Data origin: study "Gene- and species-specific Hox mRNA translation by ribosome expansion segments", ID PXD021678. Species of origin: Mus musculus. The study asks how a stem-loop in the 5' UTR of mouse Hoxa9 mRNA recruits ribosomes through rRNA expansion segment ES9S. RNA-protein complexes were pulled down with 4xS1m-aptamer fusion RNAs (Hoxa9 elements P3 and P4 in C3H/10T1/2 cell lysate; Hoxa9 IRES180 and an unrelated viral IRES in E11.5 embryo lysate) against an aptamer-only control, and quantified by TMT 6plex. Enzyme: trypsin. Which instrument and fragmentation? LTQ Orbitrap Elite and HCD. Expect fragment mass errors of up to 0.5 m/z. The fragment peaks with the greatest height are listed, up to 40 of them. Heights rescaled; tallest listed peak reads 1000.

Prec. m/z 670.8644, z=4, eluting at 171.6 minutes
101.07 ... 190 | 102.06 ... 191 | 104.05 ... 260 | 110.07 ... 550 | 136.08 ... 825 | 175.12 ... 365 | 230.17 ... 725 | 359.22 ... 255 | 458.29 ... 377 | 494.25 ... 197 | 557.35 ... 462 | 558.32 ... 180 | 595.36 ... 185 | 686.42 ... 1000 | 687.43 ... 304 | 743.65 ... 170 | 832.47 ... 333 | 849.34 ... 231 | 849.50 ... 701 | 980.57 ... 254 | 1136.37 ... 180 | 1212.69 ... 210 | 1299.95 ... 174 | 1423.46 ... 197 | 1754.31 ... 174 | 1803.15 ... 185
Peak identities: immonium M (104.05), immonium H (110.07), immonium Y (136.08), y1 (175.12), b1 (359.22), b2 (458.29), y4 (494.25), b3 (557.35), b3 13C (558.32), y8^2 (595.36), b4 (686.42), b4 13C (687.43), y7 (832.47), b5 (849.50), b6 (980.57)
Assignment: [+229.1629]-EVVEYMVQHFK[+229.1629]PQIFGDR (prob. 0.99)
Calculated mass: 2679.4249 Da
Precursor mass error: +1.3 ppm
Matched intensity: 70%
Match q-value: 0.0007
Organism: Mus musculus
Neutral mass: 2679.428 Da